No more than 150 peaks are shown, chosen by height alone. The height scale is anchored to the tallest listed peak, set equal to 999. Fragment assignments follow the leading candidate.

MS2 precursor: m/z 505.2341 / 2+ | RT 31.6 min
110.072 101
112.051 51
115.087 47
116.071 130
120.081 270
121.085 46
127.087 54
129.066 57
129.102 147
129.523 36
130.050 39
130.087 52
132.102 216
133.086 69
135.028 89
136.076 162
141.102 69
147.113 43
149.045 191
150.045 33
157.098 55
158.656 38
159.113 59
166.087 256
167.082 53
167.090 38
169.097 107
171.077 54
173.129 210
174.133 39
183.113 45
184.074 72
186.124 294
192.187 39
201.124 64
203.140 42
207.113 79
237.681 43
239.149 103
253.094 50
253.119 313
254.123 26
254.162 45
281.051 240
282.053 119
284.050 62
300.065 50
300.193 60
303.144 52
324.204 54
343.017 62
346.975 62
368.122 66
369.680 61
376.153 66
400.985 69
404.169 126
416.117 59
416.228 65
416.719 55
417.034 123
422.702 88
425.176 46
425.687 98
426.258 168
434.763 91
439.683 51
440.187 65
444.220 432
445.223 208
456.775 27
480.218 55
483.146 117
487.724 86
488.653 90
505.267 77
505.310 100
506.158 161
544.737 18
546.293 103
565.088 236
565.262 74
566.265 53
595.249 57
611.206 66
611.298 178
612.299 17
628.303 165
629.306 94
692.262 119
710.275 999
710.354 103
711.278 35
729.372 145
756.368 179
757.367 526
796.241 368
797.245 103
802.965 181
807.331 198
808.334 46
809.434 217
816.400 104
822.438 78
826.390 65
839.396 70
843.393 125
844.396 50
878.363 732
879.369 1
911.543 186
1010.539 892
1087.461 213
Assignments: 132.102 (y1 +I), 203.140 (y2 +A), 300.193 (y3 +P), 480.218 (b4), 595.249 (b5 +D), 710.275 (b6 +D), 807.331 (b7 +P), 404.169 (b7^2), 878.363 (b8 +A), 439.683 (b8^2), 692.262 (b6-18), 368.122 (DHD internal), 483.146 (DHDD internal), 110.072 (imm. H), 711.278 (b6+i), 808.334 (b7+i), 879.369 (b8+i)
Top hit: VQDHDDPAI
Match confidence: good
Cleavages seen: 5 of 8
Species: Homo sapiens
Observed mass: 1008.454 Da
Order not shown by the fragments: V1-H4
Probably co-isolated: RSAEPSQSF (2+, m/z 504.74): 166.087 (y1), 253.119 (y2), 444.220 (b4), 565.262 (y5), 628.303 (b6), 756.368 (b7), 843.393 (b8)

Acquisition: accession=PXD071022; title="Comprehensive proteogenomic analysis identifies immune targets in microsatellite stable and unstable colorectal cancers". The sample was sourced from Homo sapiens. Recorded for this sample: material: primary tumor tissue (colon); clinical group: gastrointestinal stromal tumor; extract: HLA class I peptides (W6/32 immunoprecipitation). These peptides were analyzed without prior protease digestion. The peptides were measured on Orbitrap Ascend.